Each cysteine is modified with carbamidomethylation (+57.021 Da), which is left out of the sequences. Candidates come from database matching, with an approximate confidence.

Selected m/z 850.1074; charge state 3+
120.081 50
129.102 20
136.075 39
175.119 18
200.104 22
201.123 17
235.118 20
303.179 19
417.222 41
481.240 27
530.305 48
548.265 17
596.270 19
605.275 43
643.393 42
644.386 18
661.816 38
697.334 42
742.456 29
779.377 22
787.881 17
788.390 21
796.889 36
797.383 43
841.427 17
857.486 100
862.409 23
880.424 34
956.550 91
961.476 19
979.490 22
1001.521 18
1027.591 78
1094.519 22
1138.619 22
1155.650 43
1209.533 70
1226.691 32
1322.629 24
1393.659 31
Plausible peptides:
1. HPTVTADGTVDDLAQAVDVILNQR (confidence 99%)
Mass error: +2.9 ppm; Matched intensity: 82%; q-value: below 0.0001; Residues whose order the peaks leave open: H1-P2, T3-G8
Matched peaks:
120.081 50 unassigned
129.102 20 unassigned
136.075 39 unassigned
175.119 18 y1
200.104 22 int. AQ
201.123 17 int. TV
235.118 20 b2
303.179 19 y2
417.222 41 y3
481.240 27 b10-H2O++
530.305 48 y4
548.265 17 unassigned
596.270 19 b12-H2O++
605.275 43 b12++
643.393 42 y5
644.386 18 unassigned
661.816 38 b13++
697.334 42 b14++
742.456 29 y6
779.377 22 b8
787.881 17 b16-H2O++
788.390 21 unassigned
796.889 36 b16++
797.383 43 unassigned
841.427 17 unassigned
857.486 100 y7
862.409 23 b9-H2O
880.424 34 b9
956.550 91 y8
961.476 19 b10-H2O
979.490 22 b10
1001.521 18 unassigned
1027.591 78 y9
1094.519 22 b11
1138.619 22 y10-NH3
1155.650 43 y10
1209.533 70 b12
1226.691 32 y11
1322.629 24 b13
1393.659 31 b14

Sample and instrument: The analysed material came from Scophthalmus maximus. Recorded for this sample: material: liver lipid droplets; time: 48 hours post-injection; treatment: PBS injection (control). For digestion, trypsin was used. Instrument used: Q Exactive HF. Fragmentation used: HCD.